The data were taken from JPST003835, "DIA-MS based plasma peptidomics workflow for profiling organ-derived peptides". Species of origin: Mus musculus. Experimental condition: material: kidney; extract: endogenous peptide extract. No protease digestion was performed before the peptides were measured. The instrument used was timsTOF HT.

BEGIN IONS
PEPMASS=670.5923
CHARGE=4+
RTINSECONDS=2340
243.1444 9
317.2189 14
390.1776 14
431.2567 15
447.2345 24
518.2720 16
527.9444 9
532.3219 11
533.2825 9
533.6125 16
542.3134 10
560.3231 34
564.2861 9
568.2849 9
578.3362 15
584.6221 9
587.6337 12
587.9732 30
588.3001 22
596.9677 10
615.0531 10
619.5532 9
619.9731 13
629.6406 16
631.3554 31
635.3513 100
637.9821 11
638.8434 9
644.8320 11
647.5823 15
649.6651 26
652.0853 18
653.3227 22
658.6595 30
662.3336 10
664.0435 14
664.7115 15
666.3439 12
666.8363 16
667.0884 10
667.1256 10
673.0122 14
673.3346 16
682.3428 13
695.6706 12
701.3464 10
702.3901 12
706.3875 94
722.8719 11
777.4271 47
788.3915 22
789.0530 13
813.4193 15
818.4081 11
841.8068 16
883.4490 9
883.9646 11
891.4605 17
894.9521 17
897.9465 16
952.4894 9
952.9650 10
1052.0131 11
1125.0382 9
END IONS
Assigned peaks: [(317.2189, "y(3) +KLG"), (431.2567, "y(4) +N"), (578.3362, "y(5) +F"), (635.3513, "y(6) +G"), (706.3875, "y(7) +A"), (777.4271, "y(8) +A"), (891.4605, "y(9) +N"), (788.3915, "b(7)"), (638.8434, "b(11)++"), (813.4193, "b(13)++ +WY"), (894.9521, "b(14)++ +Y"), (596.9677, "b(14)+++"), (658.6595, "b(16)+++ +NA"), (682.3428, "b(17)+++ +A"), (701.3464, "b(18)+++ +G"), (1125.0382, "b(19)++ +F"), (1052.0131, "y(18)-NH3++"), (722.8719, "b(12)-H2O++"), (666.3439, "precursor-NH3++++"), (243.1444, "internal-NK"), (390.1776, "internal-AGFN"), (447.2345, "internal-GFNK")]
Rank 1: ASSKWLDGFRKWYYNAAGFNKLG
Reliability: 0.90
PTMs: none; Chemical formula: C127H179N33O32; Bond coverage: 10 of 22; Protein match: Cytochrome b-c1 complex subunit 7 (Uqcrb, Q9D855); Position in protein: 9-31